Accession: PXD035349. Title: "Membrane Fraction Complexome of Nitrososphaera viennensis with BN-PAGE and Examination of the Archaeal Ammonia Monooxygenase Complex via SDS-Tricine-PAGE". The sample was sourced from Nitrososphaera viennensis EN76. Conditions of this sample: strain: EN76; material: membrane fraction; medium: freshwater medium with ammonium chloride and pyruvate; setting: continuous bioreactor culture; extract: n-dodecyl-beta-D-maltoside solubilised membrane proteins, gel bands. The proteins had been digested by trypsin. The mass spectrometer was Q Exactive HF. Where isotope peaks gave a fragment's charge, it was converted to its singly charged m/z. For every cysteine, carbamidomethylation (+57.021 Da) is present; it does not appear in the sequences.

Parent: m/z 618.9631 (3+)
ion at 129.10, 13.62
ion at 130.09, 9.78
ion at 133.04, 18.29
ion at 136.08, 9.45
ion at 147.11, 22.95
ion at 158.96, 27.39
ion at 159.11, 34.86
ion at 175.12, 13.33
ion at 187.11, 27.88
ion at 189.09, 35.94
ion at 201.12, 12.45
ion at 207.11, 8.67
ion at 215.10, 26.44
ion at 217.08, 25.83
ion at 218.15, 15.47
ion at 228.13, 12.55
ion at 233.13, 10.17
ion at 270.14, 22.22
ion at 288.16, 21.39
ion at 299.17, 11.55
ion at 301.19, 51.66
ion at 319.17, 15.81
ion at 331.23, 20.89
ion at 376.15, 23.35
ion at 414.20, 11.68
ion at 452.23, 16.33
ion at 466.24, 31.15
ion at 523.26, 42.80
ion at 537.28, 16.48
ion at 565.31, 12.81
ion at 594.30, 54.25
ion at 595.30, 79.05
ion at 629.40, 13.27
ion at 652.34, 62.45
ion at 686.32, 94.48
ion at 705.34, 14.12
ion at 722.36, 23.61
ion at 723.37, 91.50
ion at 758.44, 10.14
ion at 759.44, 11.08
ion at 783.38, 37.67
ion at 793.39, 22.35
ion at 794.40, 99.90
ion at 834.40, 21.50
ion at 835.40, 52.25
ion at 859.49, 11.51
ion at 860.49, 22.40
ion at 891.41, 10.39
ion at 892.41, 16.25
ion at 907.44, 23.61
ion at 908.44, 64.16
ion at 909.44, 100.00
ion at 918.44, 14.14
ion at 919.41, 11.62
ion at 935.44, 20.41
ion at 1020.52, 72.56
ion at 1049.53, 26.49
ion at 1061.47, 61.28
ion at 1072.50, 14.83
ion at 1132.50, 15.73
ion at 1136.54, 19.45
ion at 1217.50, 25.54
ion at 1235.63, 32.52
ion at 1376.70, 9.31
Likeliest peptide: PGRPDYPYDAASLNYR, very high
Mods: none; Calculated mass: 1853.8697 Da; Precursor mass error: -1.2 ppm; Matched intensity: 27%
Annotation: 909.44: y8+ | 686.32: b6+ | 652.34: y5+ | 1061.47: b9+ | 523.26: b5+ | 783.38: b7+ | 376.15: int. PDY | 452.23: y3+ | 1132.50: b10+ | 1072.50: y9+ | 175.12: y1+ | 565.31: y4+ | 136.08: immonium Y